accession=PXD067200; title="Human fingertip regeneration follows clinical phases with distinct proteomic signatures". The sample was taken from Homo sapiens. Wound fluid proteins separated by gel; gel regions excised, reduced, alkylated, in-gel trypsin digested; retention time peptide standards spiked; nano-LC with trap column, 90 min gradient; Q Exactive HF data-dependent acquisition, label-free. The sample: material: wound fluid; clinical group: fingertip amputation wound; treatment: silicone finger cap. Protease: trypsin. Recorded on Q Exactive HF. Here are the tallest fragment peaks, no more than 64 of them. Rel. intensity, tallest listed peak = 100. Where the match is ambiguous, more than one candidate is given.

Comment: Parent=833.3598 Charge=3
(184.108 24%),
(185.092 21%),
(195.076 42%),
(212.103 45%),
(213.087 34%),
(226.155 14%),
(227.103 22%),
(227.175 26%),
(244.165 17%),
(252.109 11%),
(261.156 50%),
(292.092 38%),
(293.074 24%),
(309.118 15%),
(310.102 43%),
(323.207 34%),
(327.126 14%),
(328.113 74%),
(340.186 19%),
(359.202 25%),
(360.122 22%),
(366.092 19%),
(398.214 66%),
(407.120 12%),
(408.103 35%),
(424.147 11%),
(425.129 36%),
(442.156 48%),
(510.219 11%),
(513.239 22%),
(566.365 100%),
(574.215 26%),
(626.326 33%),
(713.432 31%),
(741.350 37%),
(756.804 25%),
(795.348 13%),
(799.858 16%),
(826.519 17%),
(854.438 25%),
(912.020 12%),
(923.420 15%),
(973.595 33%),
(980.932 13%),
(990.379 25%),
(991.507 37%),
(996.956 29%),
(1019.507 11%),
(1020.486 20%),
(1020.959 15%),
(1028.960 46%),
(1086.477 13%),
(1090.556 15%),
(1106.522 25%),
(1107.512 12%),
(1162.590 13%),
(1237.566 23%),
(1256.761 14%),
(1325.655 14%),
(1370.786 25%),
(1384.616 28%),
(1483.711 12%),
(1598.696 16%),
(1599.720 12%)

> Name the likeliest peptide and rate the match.
  NPDDPDM[Oxidation]VDVFMDHLDIDHNK (confidence 0.99)

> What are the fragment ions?
* 184.11 = a2
* 185.09 = internal PD-CO
* 195.08 = b2-NH3
* 212.10 = b2
* 213.09 = internal PD
* 252.11 = internal HN
* 261.16 = y2
* 309.12 = b3-H2O
* 310.10 = b3-NH3
* 327.13 = b3
* 328.11 = internal PDD
* 360.12 = internal PDM[Oxidation]
* 398.21 = y3
* 424.15 = b4-H2O
* 425.13 = b4-NH3
* 442.16 = b4
* 513.24 = y4
* 574.22 = internal PDM[Oxidation]VD
* 626.33 = y5
* 741.35 = y6
* 795.35 = y20 3+
* 799.86 = y13 2+
* 854.44 = y7
* 991.51 = y8
* 996.96 = y17-CH4SO 2+
* 1028.96 = y17 2+
* 1086.48 = y18 2+
* 1106.52 = y9
* 1237.57 = y10
* 1384.62 = y11
* 1483.71 = y12
* 1598.70 = y13